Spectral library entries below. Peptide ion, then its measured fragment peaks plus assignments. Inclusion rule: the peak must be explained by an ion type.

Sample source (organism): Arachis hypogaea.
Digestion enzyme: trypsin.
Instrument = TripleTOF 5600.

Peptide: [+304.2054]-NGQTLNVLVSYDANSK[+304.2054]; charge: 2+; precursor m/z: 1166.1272
305.213 : 484 "whole tag"
419.257 : 484 "b_1"
451.315 : 646 "y_1"
538.349 : 537 "y_2"
604.326 : 486 "b_3"
705.371 : 213 "b_4"
790.467 : 401 "a_5"
818.454 : 481 "b_5"
838.468 : 591 "y_5"
904.505 : 227 "a_6"
932.510 : 971 "b_6"
1001.506 : 319 "y_6"
1031.562 : 593 "b_7"
1088.569 : 499 "y_7"
1144.651 : 1000 "b_8"
1157.147 : 389 "prec-H2O 2+"
1157.600 : 540 "prec-NH3 2+"
1187.625 : 588 "y_8"
1243.736 : 593 "b_9"
1300.680 : 481 "y_9"
Assignment confidence: confident

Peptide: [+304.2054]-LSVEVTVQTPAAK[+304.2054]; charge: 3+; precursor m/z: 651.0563
345.730 : 192 "y_4 2+"
418.296 : 926 "b_1"
451.318 : 624 "y_1"
487.321 : 347 "b_2-H2O"
505.326 : 911 "b_2"
522.347 : 423 "y_2"
576.397 : 170 "a_3"
586.382 : 200 "b_3-H2O"
593.403 : 128 "y_3"
604.395 : 440 "b_3"
690.437 : 1000 "y_4"
733.436 : 857 "b_4"
791.494 : 175 "y_5"
832.521 : 415 "b_5"
902.525 : 159 "y_6-NH3"
915.550 : 175 "b_6-H2O"
933.556 : 272 "b_6"
Assignment confidence: confident